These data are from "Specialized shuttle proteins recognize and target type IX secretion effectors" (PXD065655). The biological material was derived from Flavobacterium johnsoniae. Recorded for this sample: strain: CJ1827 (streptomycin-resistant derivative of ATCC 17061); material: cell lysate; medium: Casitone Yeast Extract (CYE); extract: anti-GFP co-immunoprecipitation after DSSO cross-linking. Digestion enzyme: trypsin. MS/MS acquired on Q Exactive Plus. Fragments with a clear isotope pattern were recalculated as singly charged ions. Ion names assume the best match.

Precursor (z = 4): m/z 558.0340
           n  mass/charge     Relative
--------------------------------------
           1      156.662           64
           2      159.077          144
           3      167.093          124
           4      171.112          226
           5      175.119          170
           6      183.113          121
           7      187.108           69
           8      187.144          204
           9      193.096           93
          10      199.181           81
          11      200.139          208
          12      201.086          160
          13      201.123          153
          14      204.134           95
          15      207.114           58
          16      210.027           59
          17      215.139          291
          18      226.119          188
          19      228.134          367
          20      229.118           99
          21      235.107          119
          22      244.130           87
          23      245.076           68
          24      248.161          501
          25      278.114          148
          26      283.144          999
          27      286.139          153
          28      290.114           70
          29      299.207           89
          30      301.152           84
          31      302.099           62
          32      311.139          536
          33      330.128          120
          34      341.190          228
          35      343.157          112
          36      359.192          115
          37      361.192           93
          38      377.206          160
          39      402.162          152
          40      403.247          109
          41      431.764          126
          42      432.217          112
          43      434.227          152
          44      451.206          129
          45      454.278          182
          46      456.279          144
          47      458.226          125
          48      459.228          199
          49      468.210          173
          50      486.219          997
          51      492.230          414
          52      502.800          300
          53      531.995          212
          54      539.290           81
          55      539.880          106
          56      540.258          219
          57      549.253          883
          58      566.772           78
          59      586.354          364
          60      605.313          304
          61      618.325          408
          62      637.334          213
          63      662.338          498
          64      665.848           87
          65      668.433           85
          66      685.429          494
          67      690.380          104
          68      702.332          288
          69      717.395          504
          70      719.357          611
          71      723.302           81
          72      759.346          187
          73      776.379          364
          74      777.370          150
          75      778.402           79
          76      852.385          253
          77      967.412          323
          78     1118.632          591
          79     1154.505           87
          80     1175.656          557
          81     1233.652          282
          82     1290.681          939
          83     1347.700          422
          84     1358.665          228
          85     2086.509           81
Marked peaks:
248.161: y2
377.206: y3
492.230: y4
605.313: y5
719.357: y6
244.130: b2
456.279: b4
668.433: b6
431.764: b7++
502.800: b9++
1175.656: b11
1290.681: b12
1347.700: b13
359.192: y3-H2O
702.332: y6-NH3
226.119: b2-H2O
637.334: b12-NH3++
665.848: b13-NH3++
Possible peptides:
  KDVLIVH(cam)AAGNDGYNIDETK [0.40]
  KDVLIVHAAGND(cam)GYNIDETK [0.20]
  KDVLIVHAAGNDGYNID(cam)ETK [0.10]
  other [0.30]
Same sequence; the site is what is uncertain.
Precursor neutral mass: 2228.107 Da